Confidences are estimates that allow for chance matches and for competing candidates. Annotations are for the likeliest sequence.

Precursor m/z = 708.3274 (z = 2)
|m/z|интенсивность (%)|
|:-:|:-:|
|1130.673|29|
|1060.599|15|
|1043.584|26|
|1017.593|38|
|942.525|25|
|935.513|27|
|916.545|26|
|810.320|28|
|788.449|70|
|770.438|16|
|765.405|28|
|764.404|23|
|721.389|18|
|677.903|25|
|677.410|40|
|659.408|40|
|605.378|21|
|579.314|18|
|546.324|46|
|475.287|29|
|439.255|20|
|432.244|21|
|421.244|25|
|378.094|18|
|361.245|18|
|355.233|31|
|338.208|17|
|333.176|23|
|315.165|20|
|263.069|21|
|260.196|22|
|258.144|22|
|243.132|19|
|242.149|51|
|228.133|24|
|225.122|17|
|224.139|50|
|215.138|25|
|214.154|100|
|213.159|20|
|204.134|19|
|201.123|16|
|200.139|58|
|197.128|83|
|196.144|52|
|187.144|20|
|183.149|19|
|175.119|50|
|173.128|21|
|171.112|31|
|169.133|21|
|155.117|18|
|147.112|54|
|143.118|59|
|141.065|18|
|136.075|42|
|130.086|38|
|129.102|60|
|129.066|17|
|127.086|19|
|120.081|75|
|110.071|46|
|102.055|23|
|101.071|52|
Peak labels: {"120.08": "immonium F", "129.10": "y1-H2O", "143.12": "a2", "147.11": "y1", "130.09": "y1-NH3", "171.11": "b2", "333.18": "y2", "432.24": "y3", "315.17": "y2-H2O", "579.31": "y4", "721.39": "y6"}
Best hit: AVM[Oxidation]DDFAAFVE[Carbamidomethyl]K
Certainty: favoured
Could also be: -
Measured neutral mass: 1414.640 Da

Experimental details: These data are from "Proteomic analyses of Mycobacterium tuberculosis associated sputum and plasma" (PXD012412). The study covers Mycobacterium tuberculosis and Homo sapiens. The digestion used trypsin. These are HCD spectra acquired on Q Exactive.